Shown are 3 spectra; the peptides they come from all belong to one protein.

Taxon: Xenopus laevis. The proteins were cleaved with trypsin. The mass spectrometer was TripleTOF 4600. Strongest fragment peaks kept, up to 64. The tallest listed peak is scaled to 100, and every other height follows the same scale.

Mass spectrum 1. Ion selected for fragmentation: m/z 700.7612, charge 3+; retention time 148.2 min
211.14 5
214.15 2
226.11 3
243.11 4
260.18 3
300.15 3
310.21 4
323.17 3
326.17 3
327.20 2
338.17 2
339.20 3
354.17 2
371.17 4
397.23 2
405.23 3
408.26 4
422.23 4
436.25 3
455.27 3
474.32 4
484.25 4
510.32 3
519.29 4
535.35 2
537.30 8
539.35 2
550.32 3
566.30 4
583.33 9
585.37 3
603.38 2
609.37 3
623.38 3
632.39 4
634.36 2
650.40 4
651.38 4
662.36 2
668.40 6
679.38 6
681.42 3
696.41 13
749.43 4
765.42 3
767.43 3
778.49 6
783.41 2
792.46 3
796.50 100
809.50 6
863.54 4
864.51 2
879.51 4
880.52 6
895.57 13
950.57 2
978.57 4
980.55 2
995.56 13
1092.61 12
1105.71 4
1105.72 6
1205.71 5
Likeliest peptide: LVNQQILADPLVPPQLTIK
Posterior probability: 0.99
Peak annotations: 243.11 = NQ internal; 323.17 = PPQ internal; 326.17 = DPL internal; 327.20 = b3; 339.20 = PQL internal; 455.27 = b4; 474.32 = y4; 566.30 = b5-NH3; 583.33 = b5; 585.37 = y5-NH3; 632.39 = PLVPPQ internal; 650.40 = PPQLTI internal; 679.38 = b6-NH3; 681.42 = y6-H2O; 696.41 = b6; 778.49 = y7-H2O; 792.46 = b7-NH3; 796.50 = y7; 809.50 = b7; 880.52 = b8; 895.57 = y8; 995.56 = b9; 1092.61 = b10; 1105.71 = y10; 1205.71 = b11

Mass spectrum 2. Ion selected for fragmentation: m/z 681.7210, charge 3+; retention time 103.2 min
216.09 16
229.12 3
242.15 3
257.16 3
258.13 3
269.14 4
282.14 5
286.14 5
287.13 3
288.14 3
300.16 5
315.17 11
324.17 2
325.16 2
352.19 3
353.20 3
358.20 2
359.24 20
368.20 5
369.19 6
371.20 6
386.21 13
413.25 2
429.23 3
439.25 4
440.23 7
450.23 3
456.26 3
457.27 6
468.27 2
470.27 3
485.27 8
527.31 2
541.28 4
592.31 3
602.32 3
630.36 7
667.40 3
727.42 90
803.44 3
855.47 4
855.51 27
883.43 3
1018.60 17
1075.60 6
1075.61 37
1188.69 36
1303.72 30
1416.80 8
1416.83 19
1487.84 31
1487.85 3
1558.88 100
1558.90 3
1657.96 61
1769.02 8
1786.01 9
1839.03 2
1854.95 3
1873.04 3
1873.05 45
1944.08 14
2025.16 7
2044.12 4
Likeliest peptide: VASQVAALDLGYKPGVDAIR
Posterior probability: 0.99
Peak annotations: 229.12 = LD internal; 359.24 = y3; 368.20 = b4-H2O; 371.20 = AALD internal; 386.21 = b4; 413.25 = ALDL internal; 456.26 = y4-H2O; 485.27 = b5; 630.36 = y6; 727.42 = y7; 855.47 = b9; 855.51 = y8; 1018.60 = y9; 1075.60 = y10; 1188.69 = y11; 1303.72 = y12; 1416.80 = y13; 1487.84 = y14; 1558.88 = y15; 1657.96 = y16; 1786.01 = y17; 1873.04 = y18; 1944.08 = y19

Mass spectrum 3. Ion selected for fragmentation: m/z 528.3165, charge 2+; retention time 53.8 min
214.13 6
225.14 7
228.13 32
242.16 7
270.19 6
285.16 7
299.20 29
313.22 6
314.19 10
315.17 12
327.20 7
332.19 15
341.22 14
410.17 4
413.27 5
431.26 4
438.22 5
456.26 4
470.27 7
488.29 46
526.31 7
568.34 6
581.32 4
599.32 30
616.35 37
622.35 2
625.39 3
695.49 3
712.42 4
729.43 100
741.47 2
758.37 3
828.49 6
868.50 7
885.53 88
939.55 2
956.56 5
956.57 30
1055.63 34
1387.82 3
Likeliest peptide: VAGVLQGVQGK
Posterior probability: 0.99
Peak annotations: 228.13 = b3; 315.17 = y3-NH3; 327.20 = b4; 332.19 = y3; 431.26 = y4; 470.27 = y10-NH3(2+); 488.29 = y5; 568.34 = b6; 599.32 = y6-NH3; 616.35 = y6; 729.43 = y7; 828.49 = y8; 868.50 = y9-NH3; 885.53 = y9; 956.56 = y10

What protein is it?
NADH-ubiquinone oxidoreductase 75 kDa subunit, mitochondrial (ndufs1.L, A0A8J0TIW2).

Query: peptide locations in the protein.
VAGVLQGVQGK (332-342), VASQVAALDLGYKPGVDAIR (525-544), LVNQQILADPLVPPQLTIK (680-698).

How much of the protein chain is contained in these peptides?
The coverage comes to 50 of 733 residues, or 7%.